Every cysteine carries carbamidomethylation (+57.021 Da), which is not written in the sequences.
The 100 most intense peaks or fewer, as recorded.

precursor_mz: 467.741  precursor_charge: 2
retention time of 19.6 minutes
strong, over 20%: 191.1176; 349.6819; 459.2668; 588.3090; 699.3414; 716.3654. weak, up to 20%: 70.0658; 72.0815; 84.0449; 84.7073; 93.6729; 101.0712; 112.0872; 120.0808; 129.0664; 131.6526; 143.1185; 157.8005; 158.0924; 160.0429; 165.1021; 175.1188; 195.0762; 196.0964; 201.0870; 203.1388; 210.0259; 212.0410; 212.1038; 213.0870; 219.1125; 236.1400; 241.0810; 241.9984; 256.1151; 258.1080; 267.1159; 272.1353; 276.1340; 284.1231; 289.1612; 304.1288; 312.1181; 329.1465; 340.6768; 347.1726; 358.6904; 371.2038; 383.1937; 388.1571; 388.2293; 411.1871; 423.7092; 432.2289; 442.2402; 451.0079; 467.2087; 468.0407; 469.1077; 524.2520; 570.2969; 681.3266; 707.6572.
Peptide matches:
1. AFQEAVNR - very high, 99%
Modified residues: none | Molecular formula: C40H63N13O13 | Calculated mass: 933.4668 Da | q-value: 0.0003 | Precursor neutral mass: 933.467 Da
Marked peaks: 588.3090: y5+ | 716.3654: y6+ | 459.2668: y4+ | 699.3414: y6-NH3+ | 349.6819: y6-H2O++ | 191.1176: a2+ | 388.2293: y3+ | 120.0808: F immonium | 289.1612: y2+ | 570.2969: y5-H2O+ | 219.1125: b2+ | 101.0712: Q immonium | 276.1340: internal-FQ | 175.1188: y1+ | 258.1080: internal-QE | 347.1726: b3+ | 272.1353: y2-NH3+ | 329.1465: internal-QEA | 84.0449: E-H2O immonium | 423.7092: y7-NH3++ | 442.2402: y4-NH3+ | 371.2038: y3-NH3+ | 72.0815: V immonium | 358.6904: y6++ | 201.0870: internal-EA | 158.0924: y1-NH3+ | 112.0872: R-NH3 immonium

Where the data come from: Digest: trypsin. The mass spectrometer was Q Exactive.